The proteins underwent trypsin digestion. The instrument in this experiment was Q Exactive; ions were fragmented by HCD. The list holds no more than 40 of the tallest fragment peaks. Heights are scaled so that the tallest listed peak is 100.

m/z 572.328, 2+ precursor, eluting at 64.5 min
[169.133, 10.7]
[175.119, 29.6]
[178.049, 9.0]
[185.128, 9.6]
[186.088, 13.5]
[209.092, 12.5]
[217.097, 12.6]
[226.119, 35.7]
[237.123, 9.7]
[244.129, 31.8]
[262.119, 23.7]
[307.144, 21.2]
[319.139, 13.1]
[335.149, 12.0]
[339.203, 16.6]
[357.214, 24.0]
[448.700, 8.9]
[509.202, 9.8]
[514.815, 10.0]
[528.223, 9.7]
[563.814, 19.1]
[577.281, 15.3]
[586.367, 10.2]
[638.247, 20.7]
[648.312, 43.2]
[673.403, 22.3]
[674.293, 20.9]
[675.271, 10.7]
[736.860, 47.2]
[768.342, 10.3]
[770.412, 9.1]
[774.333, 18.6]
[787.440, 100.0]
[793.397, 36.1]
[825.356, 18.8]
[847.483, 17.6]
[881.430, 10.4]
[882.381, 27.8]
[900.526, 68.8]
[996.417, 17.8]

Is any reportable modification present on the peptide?
No, nothing to report.

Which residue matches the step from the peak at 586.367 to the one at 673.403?
The gap is 87.036, which matches serine (S), residue mass 87.032.

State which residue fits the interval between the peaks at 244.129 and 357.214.
Taking the difference yields 113.085, in agreement with leucine or isoleucine (L/I), residue mass 113.084.

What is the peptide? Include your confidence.
DKINSLLNAR
Confidence in the match: 0.99
Alternative assignments: none

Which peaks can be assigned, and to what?
175.119: y1; 186.088: internal NA; 226.119: b2-H2O; 244.129: b2; 339.203: b3-H2O; 357.214: b3; 514.815: y9^2; 563.814: p-NH3^2; 586.367: y5; 673.403: y6; 770.412: y7-NH3; 787.440: y7; 900.526: y8

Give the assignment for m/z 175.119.
The identity of the m/z 175.119 peak is y1: the last residue (R), charge 1+.

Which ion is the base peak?
Assignment for m/z 787.440: y7, i.e. the last 7 residues (NSLLNAR), charge 1+.

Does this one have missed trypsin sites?
1 left uncut: after K2.